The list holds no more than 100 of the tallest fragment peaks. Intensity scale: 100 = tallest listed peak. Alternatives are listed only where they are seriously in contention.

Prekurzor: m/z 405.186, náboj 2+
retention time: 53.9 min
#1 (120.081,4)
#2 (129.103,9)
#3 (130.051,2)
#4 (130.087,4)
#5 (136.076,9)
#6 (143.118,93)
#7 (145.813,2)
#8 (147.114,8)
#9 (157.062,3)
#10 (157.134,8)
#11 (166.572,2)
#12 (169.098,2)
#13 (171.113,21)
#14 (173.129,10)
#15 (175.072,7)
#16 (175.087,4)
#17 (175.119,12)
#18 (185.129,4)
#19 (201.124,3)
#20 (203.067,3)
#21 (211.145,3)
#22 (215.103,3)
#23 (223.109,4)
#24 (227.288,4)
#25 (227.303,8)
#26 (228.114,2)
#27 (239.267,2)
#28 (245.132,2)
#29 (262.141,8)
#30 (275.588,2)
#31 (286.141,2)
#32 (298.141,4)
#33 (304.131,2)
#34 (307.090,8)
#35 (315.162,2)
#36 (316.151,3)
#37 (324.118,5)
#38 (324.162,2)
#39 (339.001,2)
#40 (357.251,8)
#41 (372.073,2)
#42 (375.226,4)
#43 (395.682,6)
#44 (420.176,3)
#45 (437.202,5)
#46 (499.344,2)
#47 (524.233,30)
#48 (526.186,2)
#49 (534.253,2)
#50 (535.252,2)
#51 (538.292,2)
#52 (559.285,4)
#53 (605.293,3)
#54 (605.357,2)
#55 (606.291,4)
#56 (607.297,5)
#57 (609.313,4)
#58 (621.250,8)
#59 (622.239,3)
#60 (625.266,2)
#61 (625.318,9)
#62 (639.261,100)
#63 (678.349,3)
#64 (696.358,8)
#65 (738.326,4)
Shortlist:
1. AVDSLC[Methylthio]R, probability 0.99
Modified residues: methylthio (MMTS) blocking on C6
Matched intensity: 66%
Observed mass: 808.357 Da
What each peak is: y1 = 175.119; y2 = 324.118; y3 = 437.202; y4 = 524.233; y5 = 639.261; y6 = 738.326; b2 = 171.113; b3 = 286.141; y2-NH3 = 307.090; y3-NH3 = 420.176; y5-H2O = 621.250; y5-NH3 = 622.239; a2 = 143.118; int. SL-CO = 173.129; int. DS-CO = 175.072; int. SL = 201.124; int. DS = 203.067; int. VD = 215.103; int. DSL-H2O = 298.141; int. DSL = 316.151

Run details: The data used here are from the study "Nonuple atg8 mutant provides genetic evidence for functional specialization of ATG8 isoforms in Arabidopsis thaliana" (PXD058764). Sample species: Arabidopsis thaliana. Sample conditions: strain: Col-0; material: seedlings, 7-day-old; extract: streptavidin pull-down of biotinylated proteins, on-bead trypsin digest. Proteins were subjected to digestion with trypsin. Spectra from Orbitrap Exploris 480, fragmentation method HCD.